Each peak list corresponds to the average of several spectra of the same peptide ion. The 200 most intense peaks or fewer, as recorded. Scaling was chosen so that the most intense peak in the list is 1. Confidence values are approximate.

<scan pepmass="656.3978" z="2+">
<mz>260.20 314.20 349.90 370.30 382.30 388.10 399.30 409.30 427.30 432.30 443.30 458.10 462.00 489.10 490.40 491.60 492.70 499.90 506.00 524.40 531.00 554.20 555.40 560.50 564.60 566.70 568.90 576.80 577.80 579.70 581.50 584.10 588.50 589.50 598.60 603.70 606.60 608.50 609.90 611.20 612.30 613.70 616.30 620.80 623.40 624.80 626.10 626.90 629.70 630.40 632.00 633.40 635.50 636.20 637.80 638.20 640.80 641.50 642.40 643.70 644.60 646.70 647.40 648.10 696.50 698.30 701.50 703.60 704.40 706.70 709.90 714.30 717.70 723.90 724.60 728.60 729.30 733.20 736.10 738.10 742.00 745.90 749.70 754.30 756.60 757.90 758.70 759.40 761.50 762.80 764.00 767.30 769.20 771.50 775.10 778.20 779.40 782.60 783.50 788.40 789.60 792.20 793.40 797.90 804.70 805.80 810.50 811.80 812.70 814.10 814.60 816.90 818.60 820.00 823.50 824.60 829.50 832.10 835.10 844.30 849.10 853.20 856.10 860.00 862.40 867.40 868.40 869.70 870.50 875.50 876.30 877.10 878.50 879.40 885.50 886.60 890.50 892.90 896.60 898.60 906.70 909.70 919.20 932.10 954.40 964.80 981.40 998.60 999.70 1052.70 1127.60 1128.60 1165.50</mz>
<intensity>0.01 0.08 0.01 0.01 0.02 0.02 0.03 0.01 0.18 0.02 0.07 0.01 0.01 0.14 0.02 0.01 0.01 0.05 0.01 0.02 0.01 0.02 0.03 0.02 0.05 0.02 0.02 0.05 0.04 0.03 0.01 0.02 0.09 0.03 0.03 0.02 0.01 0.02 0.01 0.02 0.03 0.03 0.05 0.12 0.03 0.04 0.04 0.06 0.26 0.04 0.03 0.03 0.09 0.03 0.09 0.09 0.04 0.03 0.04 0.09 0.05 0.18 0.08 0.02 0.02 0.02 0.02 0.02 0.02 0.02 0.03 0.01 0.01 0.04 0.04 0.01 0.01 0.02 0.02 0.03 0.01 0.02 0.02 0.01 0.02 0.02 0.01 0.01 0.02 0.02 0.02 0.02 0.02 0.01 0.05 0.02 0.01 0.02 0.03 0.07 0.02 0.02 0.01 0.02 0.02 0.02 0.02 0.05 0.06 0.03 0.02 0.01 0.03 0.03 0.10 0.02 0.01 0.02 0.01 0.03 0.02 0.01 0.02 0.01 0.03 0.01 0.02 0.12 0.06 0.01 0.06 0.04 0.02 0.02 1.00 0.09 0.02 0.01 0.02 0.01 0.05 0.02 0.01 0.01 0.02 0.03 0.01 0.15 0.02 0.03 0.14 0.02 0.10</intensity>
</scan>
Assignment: AIELPSLVTQIK
How sure: near certain, 99%
Mods: none
Formula: C60H106N14O18
Calculated monoisotopic mass: 1310.7810 Da
Backbone bonds with an ion: 11 of 11
Organism: Schizosaccharomyces pombe
Matched peaks:
* 388.10 = y3 +QIK
* 489.10 = y4 +T
* 588.50 = y5 +V
* 788.40 = y7 +SL
* 885.50 = y8 +P
* 998.60 = y9 +L
* 1127.60 = y10 +E
* 620.80 = y11^2 +I
* 314.20 = b3 +AIE
* 427.30 = b4 +L
* 611.20 = b6 +PS
* 823.50 = b8 +LV
* 1052.70 = b10 +TQ
* 1165.50 = b11 +I
* 399.30 = a4
* 589.50 = y5 iso1
* 789.60 = y7 iso1
* 824.60 = b8 iso1
* 886.60 = y8 iso1
* 999.70 = y9 iso1
* 1128.60 = y10 iso1

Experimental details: Sample source (organism): Schizosaccharomyces pombe. Tandem mass spectra were obtained by CID. Fragments were measured at unit resolution, so match them within 0.5 m/z.